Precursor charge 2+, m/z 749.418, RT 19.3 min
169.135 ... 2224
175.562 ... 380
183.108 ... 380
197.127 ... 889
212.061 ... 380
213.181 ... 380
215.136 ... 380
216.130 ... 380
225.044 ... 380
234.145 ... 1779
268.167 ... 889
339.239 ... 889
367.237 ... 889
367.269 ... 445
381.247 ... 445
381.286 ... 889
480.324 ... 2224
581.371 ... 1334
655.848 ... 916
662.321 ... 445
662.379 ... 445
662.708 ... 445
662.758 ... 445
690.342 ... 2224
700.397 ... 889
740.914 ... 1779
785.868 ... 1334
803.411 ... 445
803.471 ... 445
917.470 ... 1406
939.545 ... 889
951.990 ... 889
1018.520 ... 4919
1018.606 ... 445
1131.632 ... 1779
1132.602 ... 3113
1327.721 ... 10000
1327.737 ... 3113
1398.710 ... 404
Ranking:
* VAPVLTNINNEVSK [99%]
PTMs: none
Elemental formula: C65H112N18O22
Matched intensity: 63%
Interpreted peaks:
m/z 169.135: int. PV-CO
m/z 197.127: int. PV
m/z 216.130: y2-H2O
m/z 234.145: y2
m/z 268.167: b3
m/z 339.239: a4
m/z 367.237: b4
m/z 381.247: int. APVL
m/z 480.324: b5
m/z 581.371: b6
m/z 655.848: y12-NH3^2
m/z 690.342: y6
m/z 740.914: precursor-NH3^2
m/z 917.470: y8
m/z 1018.520: y9
m/z 1327.721: y12

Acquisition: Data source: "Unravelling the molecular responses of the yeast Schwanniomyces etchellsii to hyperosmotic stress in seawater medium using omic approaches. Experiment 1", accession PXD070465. Conditions of this sample: organism: Schwanniomyces etchellsii; strain: CECT 11406; material: yeast cells. Digestion: trypsin. Instrument for these spectra: TripleTOF 6600+.